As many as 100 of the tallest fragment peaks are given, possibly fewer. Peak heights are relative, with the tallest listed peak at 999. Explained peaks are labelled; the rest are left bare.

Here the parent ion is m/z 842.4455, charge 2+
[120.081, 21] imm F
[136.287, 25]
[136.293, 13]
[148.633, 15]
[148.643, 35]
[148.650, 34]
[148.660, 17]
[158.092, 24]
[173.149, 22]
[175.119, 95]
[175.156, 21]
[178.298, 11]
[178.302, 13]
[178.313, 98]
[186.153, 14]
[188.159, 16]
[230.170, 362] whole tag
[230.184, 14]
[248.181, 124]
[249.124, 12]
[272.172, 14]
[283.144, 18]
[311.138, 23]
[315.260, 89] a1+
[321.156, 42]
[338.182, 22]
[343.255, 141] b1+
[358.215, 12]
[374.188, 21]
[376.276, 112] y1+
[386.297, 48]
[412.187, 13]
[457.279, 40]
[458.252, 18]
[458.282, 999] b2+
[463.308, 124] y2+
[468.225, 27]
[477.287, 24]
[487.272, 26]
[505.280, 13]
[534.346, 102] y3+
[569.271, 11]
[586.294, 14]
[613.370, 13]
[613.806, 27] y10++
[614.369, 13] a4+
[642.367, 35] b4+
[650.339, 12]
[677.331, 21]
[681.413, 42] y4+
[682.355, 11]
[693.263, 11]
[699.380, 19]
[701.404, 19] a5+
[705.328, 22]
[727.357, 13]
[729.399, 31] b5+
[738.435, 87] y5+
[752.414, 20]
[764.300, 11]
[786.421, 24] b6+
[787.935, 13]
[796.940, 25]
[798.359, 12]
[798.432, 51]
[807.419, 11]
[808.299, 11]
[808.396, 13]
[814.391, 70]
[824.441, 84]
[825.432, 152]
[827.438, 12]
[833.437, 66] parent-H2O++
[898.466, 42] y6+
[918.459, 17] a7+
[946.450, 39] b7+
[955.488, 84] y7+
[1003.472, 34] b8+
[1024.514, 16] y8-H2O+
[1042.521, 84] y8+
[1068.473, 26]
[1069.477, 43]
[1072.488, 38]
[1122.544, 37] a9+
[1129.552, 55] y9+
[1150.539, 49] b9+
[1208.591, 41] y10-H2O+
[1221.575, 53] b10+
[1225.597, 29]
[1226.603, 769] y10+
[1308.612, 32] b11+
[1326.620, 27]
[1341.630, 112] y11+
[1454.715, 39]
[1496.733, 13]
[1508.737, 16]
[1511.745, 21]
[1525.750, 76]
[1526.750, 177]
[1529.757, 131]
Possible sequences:
#1 [TMT6plex]-LDPSSGC[Carbamidomethyl]GFASK[TMT6plex] 99%
Formula: C67[13C]8H120N16[15N]2O23S
Monoisotopic mass: 1682.8704 Da
Explained intensity: 63%
Bonds covered: 11 of 11
Order not shown by the fragments: none

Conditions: Species of origin: Arabidopsis thaliana. The proteins had been digested by trypsin. Spectra were recorded on Orbitrap Fusion Lumos using HCD fragmentation.